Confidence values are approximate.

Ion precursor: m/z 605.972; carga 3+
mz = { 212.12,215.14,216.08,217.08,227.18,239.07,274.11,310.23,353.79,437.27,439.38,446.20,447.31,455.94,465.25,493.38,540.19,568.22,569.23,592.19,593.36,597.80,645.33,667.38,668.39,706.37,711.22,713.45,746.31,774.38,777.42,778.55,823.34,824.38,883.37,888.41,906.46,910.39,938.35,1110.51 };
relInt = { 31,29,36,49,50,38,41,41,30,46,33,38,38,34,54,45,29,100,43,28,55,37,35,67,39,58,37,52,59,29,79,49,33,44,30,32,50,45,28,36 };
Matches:
1) PVIEEVNEEALM[Oxidation]DAIK (99%)
PTMs: oxidation on M12; Formula: C78H130N18O29S; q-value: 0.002; Species: Arabidopsis thaliana; Observed mass: 1814.894 Da; Termini: one end was not made by the enzyme
Matched peaks:
310.23 b3
353.79 y6++
439.38 b4
446.20 y4
455.94 b8++
568.22 b5
569.23 b5 isotope
593.36 y5
667.38 b6
706.37 y6
777.42 y7
778.55 y7 isotope
906.46 y8
910.39 b8
1110.51 b10

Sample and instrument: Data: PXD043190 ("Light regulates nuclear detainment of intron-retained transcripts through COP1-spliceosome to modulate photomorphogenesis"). Sample source (organism): Arabidopsis thaliana. Recorded for this sample: genotype: DCS6 overexpression (YFP tag); treatment: immunoprecipitation bait DCS6 (YFP tag). Cleavage enzyme: trypsin. Instrument: Orbitrap Fusion; fragmentation: HCD. MS2 resolution: low (0.5 m/z tolerance).